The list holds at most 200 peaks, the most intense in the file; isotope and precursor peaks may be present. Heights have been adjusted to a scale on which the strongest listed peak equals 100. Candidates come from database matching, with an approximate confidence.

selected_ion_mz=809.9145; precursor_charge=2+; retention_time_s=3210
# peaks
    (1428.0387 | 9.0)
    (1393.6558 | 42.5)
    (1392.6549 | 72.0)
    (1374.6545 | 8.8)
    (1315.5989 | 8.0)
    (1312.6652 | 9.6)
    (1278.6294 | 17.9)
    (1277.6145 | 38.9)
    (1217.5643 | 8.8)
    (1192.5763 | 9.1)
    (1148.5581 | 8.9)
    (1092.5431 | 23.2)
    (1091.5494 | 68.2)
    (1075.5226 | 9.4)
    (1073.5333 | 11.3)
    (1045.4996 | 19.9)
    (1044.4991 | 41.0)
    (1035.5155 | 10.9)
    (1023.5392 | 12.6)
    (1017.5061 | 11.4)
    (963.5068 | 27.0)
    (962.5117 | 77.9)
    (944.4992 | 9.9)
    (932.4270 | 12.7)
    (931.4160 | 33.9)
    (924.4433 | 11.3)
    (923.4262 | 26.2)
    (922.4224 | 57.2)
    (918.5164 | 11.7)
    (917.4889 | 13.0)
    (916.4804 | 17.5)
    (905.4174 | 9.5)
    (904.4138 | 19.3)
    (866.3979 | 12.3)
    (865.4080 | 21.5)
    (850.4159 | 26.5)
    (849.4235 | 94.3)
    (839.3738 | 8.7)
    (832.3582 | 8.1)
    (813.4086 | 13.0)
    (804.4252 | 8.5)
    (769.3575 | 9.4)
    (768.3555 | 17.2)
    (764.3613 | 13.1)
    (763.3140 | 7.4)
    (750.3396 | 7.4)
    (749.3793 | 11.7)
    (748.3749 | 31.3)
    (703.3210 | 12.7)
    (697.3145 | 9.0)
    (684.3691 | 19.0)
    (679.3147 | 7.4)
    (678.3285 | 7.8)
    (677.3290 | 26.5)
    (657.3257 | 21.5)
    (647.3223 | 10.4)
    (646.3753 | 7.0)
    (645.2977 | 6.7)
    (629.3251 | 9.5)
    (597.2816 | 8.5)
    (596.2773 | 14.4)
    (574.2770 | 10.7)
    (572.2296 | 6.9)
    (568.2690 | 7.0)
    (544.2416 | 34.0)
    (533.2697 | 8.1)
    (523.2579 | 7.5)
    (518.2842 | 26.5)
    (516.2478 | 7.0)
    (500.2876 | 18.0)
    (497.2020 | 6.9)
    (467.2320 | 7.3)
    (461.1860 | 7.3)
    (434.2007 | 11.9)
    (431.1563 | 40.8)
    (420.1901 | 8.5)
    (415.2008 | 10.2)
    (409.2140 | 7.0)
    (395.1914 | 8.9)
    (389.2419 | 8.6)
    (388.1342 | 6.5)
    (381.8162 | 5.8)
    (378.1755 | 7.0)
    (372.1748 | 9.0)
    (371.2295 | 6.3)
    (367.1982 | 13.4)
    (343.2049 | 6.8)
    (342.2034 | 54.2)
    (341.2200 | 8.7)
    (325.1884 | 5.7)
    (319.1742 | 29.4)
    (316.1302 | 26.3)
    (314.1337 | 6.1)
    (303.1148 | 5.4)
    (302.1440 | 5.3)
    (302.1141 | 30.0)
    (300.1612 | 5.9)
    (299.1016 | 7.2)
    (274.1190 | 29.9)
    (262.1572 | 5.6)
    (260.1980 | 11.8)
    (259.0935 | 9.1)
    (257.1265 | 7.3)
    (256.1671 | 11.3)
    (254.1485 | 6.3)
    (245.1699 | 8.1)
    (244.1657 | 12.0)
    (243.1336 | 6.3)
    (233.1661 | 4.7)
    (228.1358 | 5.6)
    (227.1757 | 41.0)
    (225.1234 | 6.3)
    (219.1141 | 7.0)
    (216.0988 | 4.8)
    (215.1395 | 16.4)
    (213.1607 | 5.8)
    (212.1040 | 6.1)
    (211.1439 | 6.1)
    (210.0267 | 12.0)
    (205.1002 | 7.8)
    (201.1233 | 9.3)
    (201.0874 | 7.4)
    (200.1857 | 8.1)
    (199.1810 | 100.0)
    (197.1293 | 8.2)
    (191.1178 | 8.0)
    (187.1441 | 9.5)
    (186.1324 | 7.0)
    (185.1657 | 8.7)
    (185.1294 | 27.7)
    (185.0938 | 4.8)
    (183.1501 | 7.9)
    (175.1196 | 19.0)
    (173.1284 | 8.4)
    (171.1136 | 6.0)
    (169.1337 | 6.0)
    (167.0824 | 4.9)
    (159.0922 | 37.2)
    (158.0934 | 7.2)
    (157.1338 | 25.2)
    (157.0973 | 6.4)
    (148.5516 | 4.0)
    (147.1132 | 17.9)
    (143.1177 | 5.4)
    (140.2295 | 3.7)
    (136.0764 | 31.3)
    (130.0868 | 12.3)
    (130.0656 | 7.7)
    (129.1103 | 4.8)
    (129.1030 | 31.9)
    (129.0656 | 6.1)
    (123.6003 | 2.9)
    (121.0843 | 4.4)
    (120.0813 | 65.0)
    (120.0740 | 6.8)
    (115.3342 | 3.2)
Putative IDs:
1) ILDWEITTEEELK, 99%
PTMs: none
Formula: C73H115N15O26
Calculated mass: 1617.8138 Da
Precursor error: +0.4 ppm
Intensity explained: 40%
Cleavages seen: 11 of 12
Taxon: Gibberella zeae
Peak annotations:
m/z 129.1030: y1-H2O+
m/z 130.0868: y1-NH3+
m/z 147.1132: y1+
m/z 159.0922: immonium W
m/z 199.1810: a2+
m/z 200.1857: a2+ 13C
m/z 227.1757: b2+
m/z 260.1980: y2+
m/z 342.2034: b3+
m/z 343.2049: b3+ 13C
m/z 371.2295: y3-H2O+
m/z 372.1748: int EEL
m/z 388.1342: int EEE
m/z 389.2419: y3+
m/z 415.2008: int LDW
m/z 431.1563: int DWE
m/z 461.1860: int TTEE
m/z 518.2842: y4+
m/z 544.2416: int LDWE
m/z 647.3223: y5+
m/z 657.3257: b5+
m/z 748.3749: y6+
m/z 749.3793: y6+ 13C
m/z 849.4235: y7+
m/z 944.4992: y8-H2O+
m/z 962.5117: y8+
m/z 963.5068: y8+ 13C
m/z 1073.5333: y9-H2O+
m/z 1091.5494: y9+
m/z 1092.5431: y9+ 13C
m/z 1374.6545: y11-H2O+
m/z 1392.6549: y11+
m/z 1393.6558: y11+ 13C
Apparently also in the isolation window: TEEHVTAYLFAELGTSGSVDGSR (3+), giving y1+ 175.1196, y3+ 319.1742, y4+ 434.2007, b4+ 497.2020, y5+ 533.2697, b6+ 697.3145, b7+ 768.3555, y9+ 865.4080, y10+ 922.4224, b8+ 931.4160, y11+ 1035.5155, b9+ 1044.4991

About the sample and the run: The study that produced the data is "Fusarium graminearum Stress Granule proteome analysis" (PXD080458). organism=Fusarium graminearum. Stress granule-enriched fraction separated by SDS-PAGE; bands excised and trypsin digested; EASY-nLC-1000 with PepMap C18, 90 min gradient; Q Exactive, positive mode, data-dependent top-10 HCD. The sample: extract: stress granule-enriched fraction. Protease for the digest: trypsin. Data were collected on Q Exactive.